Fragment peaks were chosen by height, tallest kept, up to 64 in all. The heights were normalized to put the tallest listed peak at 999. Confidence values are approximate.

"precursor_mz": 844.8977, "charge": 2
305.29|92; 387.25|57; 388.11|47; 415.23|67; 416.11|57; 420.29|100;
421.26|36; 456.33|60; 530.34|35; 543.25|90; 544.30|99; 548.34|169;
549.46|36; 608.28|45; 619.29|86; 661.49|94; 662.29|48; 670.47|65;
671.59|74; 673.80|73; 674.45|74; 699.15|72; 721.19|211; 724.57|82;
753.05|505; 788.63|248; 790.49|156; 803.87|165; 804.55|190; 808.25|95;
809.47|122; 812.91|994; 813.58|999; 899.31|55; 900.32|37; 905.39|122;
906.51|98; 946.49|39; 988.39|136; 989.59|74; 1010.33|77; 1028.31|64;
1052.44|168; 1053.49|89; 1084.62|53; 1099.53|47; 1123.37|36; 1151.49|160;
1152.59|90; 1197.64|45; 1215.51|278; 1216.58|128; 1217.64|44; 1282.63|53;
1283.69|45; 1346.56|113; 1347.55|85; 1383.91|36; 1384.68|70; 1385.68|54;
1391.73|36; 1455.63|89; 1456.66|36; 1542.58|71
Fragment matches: 305.29 (y_3 +ASK) | 420.29 (y_4 +D) | 548.34 (y_5 +K) | 661.49 (y_6 +I) | 790.49 (y_7 +E) | 905.39 (y_8 +D) | 1052.44 (y_9 +M(ox)) | 1215.51 (y_10 +Y) | 608.28 (y_10^2) | 1346.56 (y_11 +M) | 673.80 (y_11^2) | 724.57 (y_12^2 +T) | 753.05 (y_13^2 +G) | 788.63 (y_14^2 +A) | 899.31 (b_8) | 1028.31 (b_9 +E) | 1384.68 (b_12 +IKD) | 1455.63 (b_13 +A) | 1542.58 (b_14 +S) | 530.34 (y_5-18) | 1197.64 (y_10-18) | 456.33 (b_5-18) | 619.29 (b_6-18) | 1010.33 (b_9-18) | 1123.37 (b_10-18) | 421.26 (y_4 13C) | 549.46 (y_5 13C) | 662.29 (y_6 13C) | 900.32 (b_8 13C) | 1053.49 (y_9 13C) | 1216.58 (y_10 13C) | 1347.55 (y_11 13C) | 1385.68 (b_12 13C) | 1456.66 (b_13 13C)
Call: IAGTMYM(ox)DEIKDASK
Confidence: 99%
Monoisotopic mass: 1687.7797 Da | Error: +0.7 ppm | Matched intensity: 44% | Backbone bonds with an ion: 14 of 14 | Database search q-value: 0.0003 | Protein: Methyl-accepting chemotaxis protein McpB (mcpB, P39215) | Position in protein: 264-278 | Taxon: Bacillus subtilis

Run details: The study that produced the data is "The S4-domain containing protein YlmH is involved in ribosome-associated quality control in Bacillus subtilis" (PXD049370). The sample under study is from Bacillus subtilis subsp. subtilis str. 168. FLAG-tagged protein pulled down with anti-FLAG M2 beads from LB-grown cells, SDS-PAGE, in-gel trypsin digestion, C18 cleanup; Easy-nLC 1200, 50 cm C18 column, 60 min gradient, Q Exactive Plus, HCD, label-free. The sample: strain: 168; material: cells; medium: LB; extract: anti-FLAG affinity pull-down, in-gel tryptic digest. Proteolytic enzyme: trypsin. Spectra were acquired on Q Exactive Plus. The fragment scans are low resolution (about ±0.5 m/z).